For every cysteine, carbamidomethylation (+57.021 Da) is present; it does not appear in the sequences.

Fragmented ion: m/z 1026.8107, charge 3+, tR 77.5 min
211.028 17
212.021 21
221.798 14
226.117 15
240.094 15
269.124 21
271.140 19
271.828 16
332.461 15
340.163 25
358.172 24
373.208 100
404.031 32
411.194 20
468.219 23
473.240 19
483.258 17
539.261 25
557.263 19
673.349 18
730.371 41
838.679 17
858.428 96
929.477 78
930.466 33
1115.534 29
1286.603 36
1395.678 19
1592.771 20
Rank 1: GAAASAGAAQGAGKESEQSYGNWAGAGATQPEK
Probability correct: 90%
Competing matches: none in contention
PTMs: none
Theoretical neutral mass: 3077.4075 Da
Precursor mass error: +0.9 ppm
Intensity explained: 69%
From protein: RESC1/2 CYTH-like domain-containing protein (LtaPh_2206300, A0A640KGE7)
Residues: 134-166
Protein's organism: Leishmania tarentolae
Observed mass: 3077.410 Da
Order not fixed by the main ion series: G1-A4, A6-A8, A9-Y20, G21-N22, G25-A26, A28-Q30, P31-K33
Peak annotations: 226.117: internal QP, 271.140: b4, 340.163: b5-H2O, 358.172: b5, 373.208: y3, 411.194: b6-H2O, 468.219: b7-H2O, 483.258: y4-H2O, 539.261: b8-H2O, 557.263: b8, 673.349: y6, 730.371: y7, 858.428: y9, 929.477: y10, 1115.534: y11, 1286.603: y13

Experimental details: The study covers Leishmania tarentolae and Trypanosoma cruzi cruzi. Proteins were subjected to digestion with trypsin. The peptide ions were fragmented by HCD; the mass spectrometer was Q Exactive.